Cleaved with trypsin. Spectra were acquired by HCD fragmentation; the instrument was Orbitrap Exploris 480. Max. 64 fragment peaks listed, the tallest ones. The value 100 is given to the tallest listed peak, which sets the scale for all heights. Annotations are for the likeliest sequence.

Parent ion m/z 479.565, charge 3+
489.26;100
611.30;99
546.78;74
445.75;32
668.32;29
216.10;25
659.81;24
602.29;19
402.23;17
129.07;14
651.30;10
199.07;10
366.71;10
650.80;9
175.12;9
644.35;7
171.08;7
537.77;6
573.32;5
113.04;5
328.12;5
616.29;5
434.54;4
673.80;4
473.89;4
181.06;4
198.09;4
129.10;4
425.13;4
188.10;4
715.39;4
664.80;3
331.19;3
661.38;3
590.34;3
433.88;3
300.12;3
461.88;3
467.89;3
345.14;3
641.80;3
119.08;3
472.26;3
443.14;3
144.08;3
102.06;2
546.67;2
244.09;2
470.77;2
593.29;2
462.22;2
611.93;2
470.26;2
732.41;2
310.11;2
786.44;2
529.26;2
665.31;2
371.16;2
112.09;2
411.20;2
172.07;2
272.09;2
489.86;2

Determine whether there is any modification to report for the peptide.
No modifications to list.

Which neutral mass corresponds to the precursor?
Computed: 1435.673 Da. Method: (m/z − 1.00728) × 3.

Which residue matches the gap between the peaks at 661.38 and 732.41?
That is a gap of 71.03, so it matches alanine (A) (residue mass 71.04).

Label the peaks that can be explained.
175.12 (y1); 590.34 (y5); 661.38 (y6); 331.19 (y6^2+); 732.41 (y7); 366.71 (y7^2+); 402.23 (y8^2+); 445.75 (y9^2+); 489.26 (y10^2+); 546.78 (y11^2+); 611.30 (y12^2+); 668.32 (y13^2+); 216.10 (b2); 345.14 (b3); 472.26 (y4-NH3); 573.32 (y5-NH3); 644.35 (y6-NH3); 715.39 (y7-NH3); 537.77 (y11-H2O^2+); 602.29 (y12-H2O^2+); 659.81 (y13-NH3^2+); 198.09 (b2-H2O); 199.07 (b2-NH3); 328.12 (b3-NH3); 443.14 (b4-NH3); 188.10 (a2); 473.89 (precursor-NH3^3+); 244.09 (int. NE); 102.06 (immonium E); 112.09 (immonium R-NH3)

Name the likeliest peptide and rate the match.
* TNEDSSAAATASRR, 99%

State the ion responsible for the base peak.
m/z 489.26 is y10^2+: the last 10 residues (SSAAATASRR), charge 2+.

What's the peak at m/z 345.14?
Identity of m/z 345.14: b3 - the first 3 residues (TNE), charge 1+.

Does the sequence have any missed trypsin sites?
The enzyme failed to cut after R13, giving a count of 1.